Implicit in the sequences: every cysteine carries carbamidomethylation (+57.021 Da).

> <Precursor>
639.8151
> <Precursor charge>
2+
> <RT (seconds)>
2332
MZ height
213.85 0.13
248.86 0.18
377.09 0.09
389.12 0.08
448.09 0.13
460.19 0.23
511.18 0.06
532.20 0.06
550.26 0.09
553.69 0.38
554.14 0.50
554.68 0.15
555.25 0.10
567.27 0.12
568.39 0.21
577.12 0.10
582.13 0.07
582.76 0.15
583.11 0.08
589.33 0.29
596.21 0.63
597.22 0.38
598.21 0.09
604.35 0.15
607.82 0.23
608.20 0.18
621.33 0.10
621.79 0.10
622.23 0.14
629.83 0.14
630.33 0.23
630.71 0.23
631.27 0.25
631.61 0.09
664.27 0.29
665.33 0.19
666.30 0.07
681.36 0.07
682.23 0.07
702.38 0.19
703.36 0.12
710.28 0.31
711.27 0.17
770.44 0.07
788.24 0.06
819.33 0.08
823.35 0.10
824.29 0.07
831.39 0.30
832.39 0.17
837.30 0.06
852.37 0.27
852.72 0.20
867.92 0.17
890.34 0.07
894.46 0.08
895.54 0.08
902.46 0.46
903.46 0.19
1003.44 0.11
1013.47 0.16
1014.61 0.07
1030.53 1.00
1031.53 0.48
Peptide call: TM(+15.99)QAELEALEK, firm
Precursor mass error: -1.3 ppm | Precursor neutral mass: 1277.616 Da | Residues the ladder does not order: T1-M2, E10-K11
Fragment matches: 377.09 (b3), 389.12 (y3), 448.09 (b4), 460.19 (y4), 577.12 (b5), 589.33 (y5), 630.71 (p-18^2), 702.38 (y6), 819.33 (b7), 831.39 (y7), 832.39 (y7 isotope), 890.34 (b8), 902.46 (y8), 903.46 (y8 isotope), 1003.44 (b9), 1013.47 (y9-17), 1014.61 (y9-17 isotope), 1030.53 (y9), 1031.53 (y9 isotope)

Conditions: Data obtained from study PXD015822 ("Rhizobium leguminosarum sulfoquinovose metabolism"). The sample was taken from Rhizobium cf. leguminosarum. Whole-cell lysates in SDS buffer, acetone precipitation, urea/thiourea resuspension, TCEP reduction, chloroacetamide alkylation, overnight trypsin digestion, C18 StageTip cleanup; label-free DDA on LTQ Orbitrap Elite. The sample: material: whole cell lysate; treatment: sulfoquinovose. Proteins were subjected to digestion with trypsin. The mass spectrometer used was LTQ Orbitrap Elite, with CID as the fragmentation method. Expect fragment mass errors of up to 0.5 m/z.